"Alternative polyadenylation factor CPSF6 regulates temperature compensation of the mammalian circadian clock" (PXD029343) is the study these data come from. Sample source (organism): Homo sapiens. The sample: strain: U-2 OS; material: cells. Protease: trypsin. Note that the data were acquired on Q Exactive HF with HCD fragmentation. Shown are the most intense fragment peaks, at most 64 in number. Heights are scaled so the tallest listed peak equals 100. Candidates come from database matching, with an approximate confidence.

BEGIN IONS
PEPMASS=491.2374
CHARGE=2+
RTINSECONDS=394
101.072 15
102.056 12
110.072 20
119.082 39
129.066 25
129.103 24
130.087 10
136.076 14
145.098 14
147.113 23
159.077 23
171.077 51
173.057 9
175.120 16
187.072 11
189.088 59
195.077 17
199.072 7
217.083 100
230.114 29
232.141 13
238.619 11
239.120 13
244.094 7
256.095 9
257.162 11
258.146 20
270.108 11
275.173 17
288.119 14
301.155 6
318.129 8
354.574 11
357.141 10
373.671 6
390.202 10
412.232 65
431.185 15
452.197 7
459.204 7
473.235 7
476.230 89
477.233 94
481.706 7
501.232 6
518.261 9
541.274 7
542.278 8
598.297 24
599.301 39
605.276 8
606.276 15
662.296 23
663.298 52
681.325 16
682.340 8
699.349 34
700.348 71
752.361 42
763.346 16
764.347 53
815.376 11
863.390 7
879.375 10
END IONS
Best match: TQAYQDQK (very high)
Theoretical neutral mass: 980.4563 Da | Precursor error: +4.0 ppm | Share of listed intensity explained: 18% | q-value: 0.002 | Source protein: Phosphoglucomutase-1 (PGM1, P36871) | Residues: 9-16 | Observed mass: 980.460 Da | Order not fixed by the main ion series: T1-Q2
Fragment matches:
  101.072 Imm-Q
  129.103 y1-H2O
  130.087 y1-NH3
  136.076 Imm-Y
  147.113 y1
  230.114 b2
  257.162 y2-H2O
  258.146 y2-NH3
  275.173 y2
  301.155 b3
  390.202 y3
  501.232 y4-NH3
  518.261 y4
  681.325 y5
  752.361 y6
  863.390 y7-NH3